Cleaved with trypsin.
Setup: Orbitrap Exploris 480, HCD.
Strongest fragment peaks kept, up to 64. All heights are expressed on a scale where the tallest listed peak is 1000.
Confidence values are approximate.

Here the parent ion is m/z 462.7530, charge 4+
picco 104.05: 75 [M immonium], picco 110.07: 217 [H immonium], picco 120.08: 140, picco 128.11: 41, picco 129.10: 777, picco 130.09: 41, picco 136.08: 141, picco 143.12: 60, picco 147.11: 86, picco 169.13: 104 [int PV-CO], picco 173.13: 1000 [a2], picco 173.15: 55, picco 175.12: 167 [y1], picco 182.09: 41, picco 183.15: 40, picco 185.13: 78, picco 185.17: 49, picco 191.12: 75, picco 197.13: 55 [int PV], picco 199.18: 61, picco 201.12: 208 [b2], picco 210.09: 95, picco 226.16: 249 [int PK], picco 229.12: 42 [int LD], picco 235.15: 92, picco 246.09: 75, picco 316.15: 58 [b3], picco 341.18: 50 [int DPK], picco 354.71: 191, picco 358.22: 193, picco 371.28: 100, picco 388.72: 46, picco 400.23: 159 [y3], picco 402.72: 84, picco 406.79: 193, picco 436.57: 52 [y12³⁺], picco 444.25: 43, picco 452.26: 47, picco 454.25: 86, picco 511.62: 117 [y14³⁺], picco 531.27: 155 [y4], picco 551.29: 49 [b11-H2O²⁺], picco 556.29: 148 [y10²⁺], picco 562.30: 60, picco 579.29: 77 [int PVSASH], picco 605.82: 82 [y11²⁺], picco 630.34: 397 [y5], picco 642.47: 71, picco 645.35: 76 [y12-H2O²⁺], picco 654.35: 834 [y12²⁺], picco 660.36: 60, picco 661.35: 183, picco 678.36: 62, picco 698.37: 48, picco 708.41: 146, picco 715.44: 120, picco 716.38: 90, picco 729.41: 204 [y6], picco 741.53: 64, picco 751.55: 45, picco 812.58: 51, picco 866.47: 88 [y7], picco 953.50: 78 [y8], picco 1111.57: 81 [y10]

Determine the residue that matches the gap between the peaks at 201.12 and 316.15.
gap=115.03; residue=aspartate (D); residue mass=115.03

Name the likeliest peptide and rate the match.
* SLDPKPVSASHVVMPQR, confident

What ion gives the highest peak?
The identity of the m/z 173.13 peak is a2: the first 2 residues (SL), charge 1+, minus CO.

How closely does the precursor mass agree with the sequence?
The expected m/z is 462.7504, making the error +5.7 ppm.

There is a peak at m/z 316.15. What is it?
m/z 316.15 is due to b3, that is, the first 3 residues (SLD), charge 1+.

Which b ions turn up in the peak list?
b2 and b3.